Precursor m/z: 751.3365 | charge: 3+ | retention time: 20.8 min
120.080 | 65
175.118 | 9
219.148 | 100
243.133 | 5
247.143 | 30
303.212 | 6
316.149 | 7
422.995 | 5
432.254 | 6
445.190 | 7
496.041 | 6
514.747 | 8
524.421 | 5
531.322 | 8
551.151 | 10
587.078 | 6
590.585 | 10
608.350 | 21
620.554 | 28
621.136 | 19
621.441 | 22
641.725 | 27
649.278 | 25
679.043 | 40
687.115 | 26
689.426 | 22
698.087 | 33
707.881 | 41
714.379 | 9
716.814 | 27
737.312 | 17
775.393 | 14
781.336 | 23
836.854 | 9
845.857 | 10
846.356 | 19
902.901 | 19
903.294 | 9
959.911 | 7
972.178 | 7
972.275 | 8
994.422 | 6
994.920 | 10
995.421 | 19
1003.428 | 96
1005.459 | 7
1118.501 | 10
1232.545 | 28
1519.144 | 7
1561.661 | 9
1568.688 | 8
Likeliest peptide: FVSDLEEAENNNDDEVEKR
How sure: very high
Also possible: nothing close
Mods: none
Molecular formula: C92H142N26O40
Theoretical neutral mass: 2250.9877 Da
Error: +0.0 ppm
Explained intensity: 54%
Bonds covered: 12 of 18
From protein: Cilia- and flagella-associated protein 251 (SS50377_12953, V6M1D9)
Taxon: Spironucleus salmonicida
Order not fixed by the main ion series: F1-V2, D4-L5, A8-E9, N11-D13, D14-E15
Annotation: {"y1": 175.118, "y2": 303.212, "y3": 432.254, "y4": 531.322, "y6": 775.393, "y9": 1118.501, "y10": 1232.545, "y12++": 716.814, "y13": 1561.661, "y13++": 781.336, "y14++": 845.857, "y16++": 959.911, "y17++": 1003.428, "b2": 247.143, "y14-H2O++": 836.854, "y17-H2O++": 994.422, "y17-NH3++": 994.920, "a2": 219.148, "int(LE)": 243.133, "int(SDL)": 316.149, "int(SDLE)": 445.190, "immonium F": 120.080, "y14++ isotope": 846.356, "y17-NH3++ isotope": 995.421}

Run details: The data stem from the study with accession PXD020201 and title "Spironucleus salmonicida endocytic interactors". Sampled organism(s): Spironucleus salmonicida. Sample details: extract: native anti-HA co-immunoprecipitation eluate. Digestion protease: trypsin. The data come from Orbitrap Fusion Lumos.